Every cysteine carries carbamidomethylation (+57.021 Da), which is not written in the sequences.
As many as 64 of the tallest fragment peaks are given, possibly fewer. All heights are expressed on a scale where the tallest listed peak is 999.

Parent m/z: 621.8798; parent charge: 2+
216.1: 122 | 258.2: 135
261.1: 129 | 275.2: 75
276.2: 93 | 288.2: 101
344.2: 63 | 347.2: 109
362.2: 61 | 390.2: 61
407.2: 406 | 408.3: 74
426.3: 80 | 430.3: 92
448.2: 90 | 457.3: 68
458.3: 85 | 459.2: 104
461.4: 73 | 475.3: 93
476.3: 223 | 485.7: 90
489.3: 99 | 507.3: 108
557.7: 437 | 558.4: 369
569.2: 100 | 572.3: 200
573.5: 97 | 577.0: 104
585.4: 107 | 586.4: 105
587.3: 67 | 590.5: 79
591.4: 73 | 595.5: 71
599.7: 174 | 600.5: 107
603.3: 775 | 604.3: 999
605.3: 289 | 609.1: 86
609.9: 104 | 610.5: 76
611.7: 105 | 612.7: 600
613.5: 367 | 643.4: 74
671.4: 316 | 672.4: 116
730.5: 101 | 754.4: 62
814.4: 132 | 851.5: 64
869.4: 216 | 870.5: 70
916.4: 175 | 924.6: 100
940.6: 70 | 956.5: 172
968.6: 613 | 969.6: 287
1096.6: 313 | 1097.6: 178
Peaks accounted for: [(275.2, "y2"), (475.3, "y4"), (572.3, "y5"), (258.2, "b2"), (558.4, "b5"), (671.4, "b6"), (869.4, "b8"), (968.6, "b9"), (1096.6, "b10"), (457.3, "y4-H2O"), (458.3, "y4-NH3"), (426.3, "b4-H2O"), (851.5, "b8-H2O"), (643.4, "a6"), (940.6, "a9"), (612.7, "parent-H2O++"), (573.5, "y5 iso1"), (672.4, "b6 iso1"), (870.5, "b8 iso1"), (969.6, "b9 iso1"), (1097.6, "b10 iso1")]
Suggested sequence: TRVSNLPTVKK (0.99)
Elemental formula: C54H99N17O16
Monoisotopic mass: 1241.7456 Da
Intensity explained: 37%
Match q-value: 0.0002
Neutral mass: 1241.745 Da
Order taken from the database: T1-R2, V3-N5

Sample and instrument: Biological source: Rattus norvegicus. Experimental condition: strain: Brown Norway; material: retina. The peptides result from digestion with trypsin. Instrument for these spectra: LTQ Orbitrap Velos. The fragment scans are low resolution (about ±0.5 m/z).